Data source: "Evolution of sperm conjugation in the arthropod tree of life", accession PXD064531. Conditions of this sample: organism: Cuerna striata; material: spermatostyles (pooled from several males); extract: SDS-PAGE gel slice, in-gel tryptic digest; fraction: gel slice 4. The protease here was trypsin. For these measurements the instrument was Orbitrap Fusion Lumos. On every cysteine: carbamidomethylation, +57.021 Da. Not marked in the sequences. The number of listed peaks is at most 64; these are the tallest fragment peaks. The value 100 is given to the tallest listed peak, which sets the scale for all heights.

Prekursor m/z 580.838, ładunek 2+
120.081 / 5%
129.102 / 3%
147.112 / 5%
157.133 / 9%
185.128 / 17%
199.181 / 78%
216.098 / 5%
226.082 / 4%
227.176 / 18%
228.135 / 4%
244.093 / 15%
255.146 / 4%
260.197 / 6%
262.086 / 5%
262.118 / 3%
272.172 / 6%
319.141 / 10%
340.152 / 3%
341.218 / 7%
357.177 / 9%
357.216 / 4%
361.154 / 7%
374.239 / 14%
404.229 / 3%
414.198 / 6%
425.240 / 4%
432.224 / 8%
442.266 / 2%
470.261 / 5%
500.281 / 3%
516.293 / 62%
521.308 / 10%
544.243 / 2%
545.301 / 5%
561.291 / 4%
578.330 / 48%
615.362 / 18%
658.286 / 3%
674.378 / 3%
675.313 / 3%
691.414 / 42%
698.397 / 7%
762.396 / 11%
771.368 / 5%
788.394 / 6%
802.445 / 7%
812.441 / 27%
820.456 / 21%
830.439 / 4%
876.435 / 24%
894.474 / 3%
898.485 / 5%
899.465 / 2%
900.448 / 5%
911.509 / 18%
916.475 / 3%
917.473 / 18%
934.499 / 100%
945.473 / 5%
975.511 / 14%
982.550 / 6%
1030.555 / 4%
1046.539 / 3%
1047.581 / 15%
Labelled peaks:
y1 +K: 147.112
y2 +L: 260.197
y3 +N: 374.239
y4 +F: 521.308
y5 +G: 578.330
y6 +L: 691.414
y7 +E: 820.456
y8 +N: 934.499
y9 +I: 1047.581
b2 +LI: 227.176
b3 +N: 341.218
b4 +E: 470.261
y1-H2O: 129.102
y3-NH3: 357.216
y7-H2O: 802.445
y8-NH3: 917.473
y9-NH3: 1030.555
a2: 199.181
a4: 442.266
int NE-CO: 216.098
int NE-H2O: 226.082
int IN: 228.135
int NE: 244.093
int FN: 262.118
int GFN: 319.141
int INE: 357.177
int NELG: 414.198
int LGFN: 432.224
F immonium: 120.081
Sequence: LINELGFNLK
Certainty: 99%
PTMs: none
Formula: C54H89N13O15
Source protein: Persulfide dioxygenase ETHE1, mitochondrial (g.29162, A0A1B6FJV1)
Residues: 104-113
Neutral mass: 1159.661 Da
Order not shown by the fragments: none